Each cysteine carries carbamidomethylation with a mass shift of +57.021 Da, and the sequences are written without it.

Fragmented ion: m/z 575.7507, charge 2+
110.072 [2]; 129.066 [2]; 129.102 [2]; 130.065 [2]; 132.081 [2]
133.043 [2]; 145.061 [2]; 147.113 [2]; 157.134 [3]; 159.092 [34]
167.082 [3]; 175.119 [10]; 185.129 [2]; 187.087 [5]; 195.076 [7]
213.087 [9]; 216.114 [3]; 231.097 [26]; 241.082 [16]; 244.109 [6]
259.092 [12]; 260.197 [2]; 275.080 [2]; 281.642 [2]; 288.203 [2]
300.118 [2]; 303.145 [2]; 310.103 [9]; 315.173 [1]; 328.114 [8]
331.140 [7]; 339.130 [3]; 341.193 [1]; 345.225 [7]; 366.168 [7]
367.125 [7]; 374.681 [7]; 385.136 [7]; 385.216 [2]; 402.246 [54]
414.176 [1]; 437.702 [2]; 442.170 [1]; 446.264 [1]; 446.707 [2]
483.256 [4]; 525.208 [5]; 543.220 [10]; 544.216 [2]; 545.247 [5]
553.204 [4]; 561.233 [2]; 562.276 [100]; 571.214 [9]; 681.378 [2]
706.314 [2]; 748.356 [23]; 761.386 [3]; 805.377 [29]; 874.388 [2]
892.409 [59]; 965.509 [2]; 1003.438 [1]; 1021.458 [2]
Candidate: EESGWCGGLR
Match probability: 0.99
Modified residues: only the fixed ones; Chemical formula: C47H71N15O17S; Precursor error: -0.4 ppm; Explained intensity: 81%; Cleavages seen: 9 of 9; Measured neutral mass: 1149.487 Da; Order not shown by the fragments: none
Peak assignments:
  562.276 y5
  892.409 y8
  402.246 y4
  159.092 imm W
  805.377 y7
  231.097 a2
  748.356 y6
  241.082 b2-H2O
  259.092 b2
  175.119 y1
  571.214 b5-H2O
  328.114 b3-H2O
  331.140 SGW internal
  374.681 y6(2+)
  345.225 y3
  385.136 b4-H2O
  366.168 y6-NH3(2+)
  244.109 GW internal
  545.247 y5-NH3
  216.114 GW-CO internal
  288.203 y2
  446.707 y8(2+)
  145.061 SG internal
  385.216 y4-NH3
  281.642 y5(2+)
  1021.458 y9
  275.080 CGG internal
  133.043 imm C(cam)
  437.702 y8-H2O(2+)
  1003.438 y9-H2O

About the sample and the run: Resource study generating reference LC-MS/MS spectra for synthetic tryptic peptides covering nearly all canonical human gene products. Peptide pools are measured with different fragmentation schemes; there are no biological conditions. Conditions of this sample: run type: standard. The experiment used HCD for fragmentation. Source: synthetic peptides.